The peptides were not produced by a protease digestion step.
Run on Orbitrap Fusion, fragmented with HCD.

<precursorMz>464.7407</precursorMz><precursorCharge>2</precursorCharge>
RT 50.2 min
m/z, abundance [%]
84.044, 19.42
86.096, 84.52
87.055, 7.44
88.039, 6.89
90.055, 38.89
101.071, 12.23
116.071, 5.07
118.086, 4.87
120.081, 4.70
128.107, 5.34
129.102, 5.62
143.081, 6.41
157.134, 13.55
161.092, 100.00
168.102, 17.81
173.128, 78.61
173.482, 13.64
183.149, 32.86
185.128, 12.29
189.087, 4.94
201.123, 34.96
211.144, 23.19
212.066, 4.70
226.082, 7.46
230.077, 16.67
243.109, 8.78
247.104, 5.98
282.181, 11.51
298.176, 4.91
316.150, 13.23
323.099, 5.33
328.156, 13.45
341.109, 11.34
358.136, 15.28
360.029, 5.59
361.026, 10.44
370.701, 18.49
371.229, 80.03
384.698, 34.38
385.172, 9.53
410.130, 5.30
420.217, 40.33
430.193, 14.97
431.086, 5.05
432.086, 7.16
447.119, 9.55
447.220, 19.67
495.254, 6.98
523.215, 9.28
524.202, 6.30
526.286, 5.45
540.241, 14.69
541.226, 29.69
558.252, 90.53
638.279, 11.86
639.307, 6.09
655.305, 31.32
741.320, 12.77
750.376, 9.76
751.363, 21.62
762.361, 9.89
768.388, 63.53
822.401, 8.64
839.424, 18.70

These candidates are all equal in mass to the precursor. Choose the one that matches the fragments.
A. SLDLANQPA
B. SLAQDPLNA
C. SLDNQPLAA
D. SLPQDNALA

C

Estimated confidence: 99%
Interpreted peaks:
84.044,immonium Q-NH3
86.096,immonium L/I
87.055,immonium N
88.039,immonium D
90.055,y(1)
101.071,immonium Q
143.081,y(2)-H2O
157.134,int. LA-CO
161.092,y(2)
173.128,a(2)
183.149,int. PL-CO
185.128,int. LA
201.123,b(2)
211.144,int. PL
230.077,int. DN
243.109,int. NQ
282.181,int. PLA
316.150,b(3)
358.136,int. DNQ
371.229,y(4)
430.193,b(4)
540.241,b(5)-H2O
541.226,b(5)-NH3
558.252,b(5)
638.279,b(6)-NH3
655.305,b(6)
750.376,b(7)-H2O
751.363,b(7)-NH3
768.388,b(7)
822.401,b(8)-NH3
839.424,b(8)